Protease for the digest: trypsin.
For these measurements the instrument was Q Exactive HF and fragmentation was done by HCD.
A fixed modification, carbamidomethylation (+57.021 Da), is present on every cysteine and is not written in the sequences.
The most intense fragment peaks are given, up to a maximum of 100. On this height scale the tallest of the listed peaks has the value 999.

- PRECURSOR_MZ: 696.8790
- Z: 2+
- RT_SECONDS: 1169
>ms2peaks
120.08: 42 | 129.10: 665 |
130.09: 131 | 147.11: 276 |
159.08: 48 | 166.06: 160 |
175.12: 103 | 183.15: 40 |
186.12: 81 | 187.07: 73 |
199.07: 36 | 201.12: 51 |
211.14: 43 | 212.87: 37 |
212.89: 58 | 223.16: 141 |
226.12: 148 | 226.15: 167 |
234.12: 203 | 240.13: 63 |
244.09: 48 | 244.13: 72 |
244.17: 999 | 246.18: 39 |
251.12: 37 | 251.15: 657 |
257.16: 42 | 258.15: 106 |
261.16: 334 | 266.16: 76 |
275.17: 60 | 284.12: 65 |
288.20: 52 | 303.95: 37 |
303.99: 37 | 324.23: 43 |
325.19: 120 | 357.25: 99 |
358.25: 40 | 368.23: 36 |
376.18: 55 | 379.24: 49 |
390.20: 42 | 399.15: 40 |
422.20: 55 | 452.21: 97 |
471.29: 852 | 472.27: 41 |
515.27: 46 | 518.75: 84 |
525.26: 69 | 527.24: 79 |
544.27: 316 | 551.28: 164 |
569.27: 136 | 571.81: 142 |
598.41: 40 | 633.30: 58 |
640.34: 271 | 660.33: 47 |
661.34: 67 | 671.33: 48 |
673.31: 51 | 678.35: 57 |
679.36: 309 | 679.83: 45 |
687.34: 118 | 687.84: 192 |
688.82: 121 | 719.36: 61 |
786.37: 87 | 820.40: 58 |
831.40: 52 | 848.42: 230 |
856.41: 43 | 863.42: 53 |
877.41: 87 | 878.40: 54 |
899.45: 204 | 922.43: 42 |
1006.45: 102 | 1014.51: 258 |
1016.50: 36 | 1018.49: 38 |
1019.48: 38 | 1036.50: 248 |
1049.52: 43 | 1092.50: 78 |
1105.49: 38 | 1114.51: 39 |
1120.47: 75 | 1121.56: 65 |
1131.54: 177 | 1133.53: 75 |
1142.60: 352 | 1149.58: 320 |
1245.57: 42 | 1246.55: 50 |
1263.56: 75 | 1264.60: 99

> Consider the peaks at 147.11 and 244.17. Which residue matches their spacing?
The residue matching the gap of 97.06 is proline (P), residue mass 97.05.

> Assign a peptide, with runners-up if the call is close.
{"LHKGENIEDIPK": "very high"}

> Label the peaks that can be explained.
129.10 y1-H2O, 130.09 y1-NH3, 147.11 y1, 223.16 a2, 226.15 y2-H2O, 244.17 y2, 251.15 b2, 357.25 y3, 379.24 b3, 472.27 y4, 518.75 b9++, 571.81 y10++, 640.34 y11++, 661.34 b6-H2O, 679.36 b6, 1014.51 y9, 1018.49 b9-H2O, 1019.48 b9-NH3, 1036.50 b9, 1142.60 y10, 1149.58 b10
Likely interfering peptide: KGTVEGFEPADNK (2+), giving 186.12 b2, 261.16 y2, 376.18 y3, 544.27 y5, 673.31 y6, 848.42 b8, 877.41 y8, 1006.45 y9, 1245.57 b12